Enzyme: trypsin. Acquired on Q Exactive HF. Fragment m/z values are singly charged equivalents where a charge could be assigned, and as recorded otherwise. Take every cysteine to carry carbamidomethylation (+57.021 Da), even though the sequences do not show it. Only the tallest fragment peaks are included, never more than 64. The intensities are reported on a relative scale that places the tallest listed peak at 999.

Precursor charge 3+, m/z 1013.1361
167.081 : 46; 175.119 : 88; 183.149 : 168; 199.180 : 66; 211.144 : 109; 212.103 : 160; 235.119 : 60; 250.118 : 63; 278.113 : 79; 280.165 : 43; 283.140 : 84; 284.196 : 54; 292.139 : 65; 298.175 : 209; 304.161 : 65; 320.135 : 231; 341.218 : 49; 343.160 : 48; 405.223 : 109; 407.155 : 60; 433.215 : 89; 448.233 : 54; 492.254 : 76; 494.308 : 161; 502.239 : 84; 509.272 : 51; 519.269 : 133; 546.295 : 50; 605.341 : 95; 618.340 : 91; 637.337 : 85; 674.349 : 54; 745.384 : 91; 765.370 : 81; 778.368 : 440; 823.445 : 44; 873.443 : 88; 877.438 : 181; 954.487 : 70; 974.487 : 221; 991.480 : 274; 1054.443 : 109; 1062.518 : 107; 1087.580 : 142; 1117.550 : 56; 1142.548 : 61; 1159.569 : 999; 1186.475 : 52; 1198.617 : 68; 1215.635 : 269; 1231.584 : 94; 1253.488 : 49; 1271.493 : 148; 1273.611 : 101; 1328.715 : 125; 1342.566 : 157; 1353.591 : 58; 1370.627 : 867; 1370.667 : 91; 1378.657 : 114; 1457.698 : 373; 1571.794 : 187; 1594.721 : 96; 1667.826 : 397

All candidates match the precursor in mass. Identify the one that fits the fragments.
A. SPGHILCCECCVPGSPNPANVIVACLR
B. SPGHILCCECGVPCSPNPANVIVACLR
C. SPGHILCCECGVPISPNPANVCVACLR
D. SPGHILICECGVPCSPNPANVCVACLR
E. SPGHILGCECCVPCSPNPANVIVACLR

Candidate C. Counting the matched b and y ions gives 8 for A, 10 for B, 18 for C, 14 for D and 8 for E.

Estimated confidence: very high
Marked peaks: 167.081 (b2-H2O), 175.119 (y1), 183.149 (internal PI-CO), 211.144 (internal PI), 212.103 (internal PN), 280.165 (internal PIS-H2O), 283.140 (internal NPA), 292.139 (internal PGH), 298.175 (internal PIS), 405.223 (internal PGHI), 448.233 (y3), 492.254 (b5), 502.239 (y4-NH3), 509.272 (internal PISPN), 519.269 (y4), 605.341 (b6), 618.340 (y5), 765.370 (b7), 778.368 (y6), 877.438 (y7), 991.480 (y8), 1054.443 (b9), 1062.518 (y9), 1142.548 (y10-NH3), 1159.569 (y10), 1253.488 (b11-H2O), 1271.493 (b11), 1273.611 (y11), 1370.667 (y12), 1457.698 (y13), 1667.826 (y15)